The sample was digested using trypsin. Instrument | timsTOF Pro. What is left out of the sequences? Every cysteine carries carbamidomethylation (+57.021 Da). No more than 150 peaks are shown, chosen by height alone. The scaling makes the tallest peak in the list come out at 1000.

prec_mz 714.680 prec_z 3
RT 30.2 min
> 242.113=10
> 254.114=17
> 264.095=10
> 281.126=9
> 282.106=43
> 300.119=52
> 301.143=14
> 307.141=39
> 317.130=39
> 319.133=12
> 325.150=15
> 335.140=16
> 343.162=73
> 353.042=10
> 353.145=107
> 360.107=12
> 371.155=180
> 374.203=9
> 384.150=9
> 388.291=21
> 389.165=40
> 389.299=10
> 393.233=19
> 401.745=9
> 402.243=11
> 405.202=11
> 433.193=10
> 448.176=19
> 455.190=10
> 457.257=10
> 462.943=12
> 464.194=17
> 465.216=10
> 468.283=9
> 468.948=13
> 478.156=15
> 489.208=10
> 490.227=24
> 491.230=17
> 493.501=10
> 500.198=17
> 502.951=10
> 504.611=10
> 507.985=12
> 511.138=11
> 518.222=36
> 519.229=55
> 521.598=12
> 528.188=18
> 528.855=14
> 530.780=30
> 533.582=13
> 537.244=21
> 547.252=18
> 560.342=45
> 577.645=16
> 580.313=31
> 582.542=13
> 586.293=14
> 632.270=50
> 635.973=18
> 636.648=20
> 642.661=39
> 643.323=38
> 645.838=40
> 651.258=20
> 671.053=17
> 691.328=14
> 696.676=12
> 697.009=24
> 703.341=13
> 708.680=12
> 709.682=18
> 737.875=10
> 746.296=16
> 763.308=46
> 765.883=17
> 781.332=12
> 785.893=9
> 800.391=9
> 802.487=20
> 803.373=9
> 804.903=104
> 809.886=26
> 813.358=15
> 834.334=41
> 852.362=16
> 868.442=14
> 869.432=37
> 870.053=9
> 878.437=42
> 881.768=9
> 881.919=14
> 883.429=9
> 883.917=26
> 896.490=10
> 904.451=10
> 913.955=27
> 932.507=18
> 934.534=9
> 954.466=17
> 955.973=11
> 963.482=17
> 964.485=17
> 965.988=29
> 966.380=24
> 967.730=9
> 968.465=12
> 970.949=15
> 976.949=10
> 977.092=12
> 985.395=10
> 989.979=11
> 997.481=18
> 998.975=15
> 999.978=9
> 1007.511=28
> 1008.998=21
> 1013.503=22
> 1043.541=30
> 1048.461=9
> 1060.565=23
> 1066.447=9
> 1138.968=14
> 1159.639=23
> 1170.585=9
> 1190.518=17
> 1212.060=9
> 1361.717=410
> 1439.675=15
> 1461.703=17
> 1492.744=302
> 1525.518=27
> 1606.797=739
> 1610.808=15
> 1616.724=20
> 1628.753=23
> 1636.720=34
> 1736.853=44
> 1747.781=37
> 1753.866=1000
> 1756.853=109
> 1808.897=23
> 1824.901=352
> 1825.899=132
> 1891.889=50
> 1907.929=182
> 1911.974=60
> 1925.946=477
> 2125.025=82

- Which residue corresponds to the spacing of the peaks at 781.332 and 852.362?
  Gap: 71.030 | Match: alanine (A) | Residue mass: 71.037

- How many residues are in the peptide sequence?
  Its length is 19 residues.

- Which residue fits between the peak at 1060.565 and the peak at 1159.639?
  The gap amounts to 99.074; the matching residue is valine (V) at residue mass 99.068.

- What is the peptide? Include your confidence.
  ESTAFNMAMVEENKGDLKK, probability 0.99

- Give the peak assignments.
  388.291 = y3, 560.342 = y5, 802.487 = y7, 401.745 = y7(2+), 1060.565 = y9, 530.780 = y9(2+), 1159.639 = y10, 580.313 = y10(2+), 645.838 = y11(2+), 1361.717 = y12, 1492.744 = y13, 1606.797 = y14, 1753.866 = y15, 1824.901 = y16, 1925.946 = y17, 963.482 = y17(2+), 389.165 = b4, 781.332 = b7, 852.362 = b8, 393.233 = y7-NH3(2+), 457.257 = y8-H2O(2+), 1043.541 = y9-NH3, 737.875 = y13-H2O(2+), 1736.853 = y15-NH3, 868.442 = y15-H2O(2+), 904.451 = y16-NH3(2+), 1907.929 = y17-H2O, 954.466 = y17-H2O(2+), 300.119 = b3-H2O, 371.155 = b4-H2O, 518.222 = b5-H2O, 632.270 = b6-H2O, 763.308 = b7-H2O, 834.334 = b8-H2O, 966.380 = b9-NH3, 708.680 = p-H2O(3+), 317.130 = internal NMA, 433.193 = internal MAMV, 464.194 = internal AFNM, 1825.899 = y16+i

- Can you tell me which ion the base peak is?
  At m/z 1753.866 the ion is y15, which denotes the last 15 residues (FNMAMVEENKGDLKK), charge 1+.

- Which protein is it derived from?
  histidine kinase (SAMN05444388_101500, A0A1M5GP24), residues 234 to 252.